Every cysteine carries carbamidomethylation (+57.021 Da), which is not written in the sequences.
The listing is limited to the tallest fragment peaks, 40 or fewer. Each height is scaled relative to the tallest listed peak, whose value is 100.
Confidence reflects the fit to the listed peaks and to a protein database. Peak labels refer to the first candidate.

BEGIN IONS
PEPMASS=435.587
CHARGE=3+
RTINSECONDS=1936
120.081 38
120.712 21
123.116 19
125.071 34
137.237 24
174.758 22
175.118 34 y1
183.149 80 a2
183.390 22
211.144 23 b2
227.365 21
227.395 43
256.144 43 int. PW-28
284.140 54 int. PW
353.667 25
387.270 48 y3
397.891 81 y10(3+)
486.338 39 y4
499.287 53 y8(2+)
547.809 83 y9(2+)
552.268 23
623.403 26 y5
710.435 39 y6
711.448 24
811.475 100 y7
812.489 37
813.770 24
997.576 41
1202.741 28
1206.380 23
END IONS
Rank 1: LPPWTSHVIVR (very high, 99%)
Modified residues: none; Molecular formula: C62H97N17O14; Calculated mass: 1303.7401 Da; Matched intensity: 60%; Bond coverage: 9 of 10; Protein match: Replication restart protein PriA (priA, P17888); Species: Escherichia coli; Specificity: one end was not made by the enzyme

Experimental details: The study's record names Escherichia coli and Saccharomyces cerevisiae. Protein cleavage by trypsin. Measured on Orbitrap Exploris 480 (HCD).